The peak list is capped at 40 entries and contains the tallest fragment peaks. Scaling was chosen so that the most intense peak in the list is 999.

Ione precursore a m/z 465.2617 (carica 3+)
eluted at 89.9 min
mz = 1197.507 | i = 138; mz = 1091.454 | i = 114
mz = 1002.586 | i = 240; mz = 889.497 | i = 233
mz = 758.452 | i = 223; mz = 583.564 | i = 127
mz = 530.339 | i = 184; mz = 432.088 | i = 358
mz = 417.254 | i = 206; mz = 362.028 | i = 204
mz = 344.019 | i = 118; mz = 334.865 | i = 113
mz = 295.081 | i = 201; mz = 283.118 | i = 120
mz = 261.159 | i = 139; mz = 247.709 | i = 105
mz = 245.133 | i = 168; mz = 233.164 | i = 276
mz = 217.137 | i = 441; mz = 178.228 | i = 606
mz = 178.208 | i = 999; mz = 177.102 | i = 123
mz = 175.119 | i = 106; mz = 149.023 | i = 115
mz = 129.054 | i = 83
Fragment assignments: y1 175.119 | a2 217.137 | b2 245.133 | y7^3+ 334.865 | y2 417.254 | y3 530.339 | y5 758.452 | y6 889.497 | y7 1002.586
Assignment: MIFLMDLLK(+114.04)R
Estimated confidence: 0.99
Calculated monoisotopic mass: 1392.7621 Da | Mass error: +0.8 ppm | Matched intensity: 33% | Bond coverage: 7 of 9 | Protein match: DNA excision repair protein ERCC-6-like (ERCC6L, Q2NKX8)

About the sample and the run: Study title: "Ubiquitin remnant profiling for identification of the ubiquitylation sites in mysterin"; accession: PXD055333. Organism(s): Homo sapiens. The sample: strain: HEK293T; material: cells; genotype: mysterin RING finger and RZ finger mutant (H4014N/H4509A) overexpression; extract: K-ε-GG ubiquitin remnant peptide enrichment. The proteins were cleaved with trypsin. The instrument in this experiment was Orbitrap Fusion Lumos; ions were fragmented by HCD.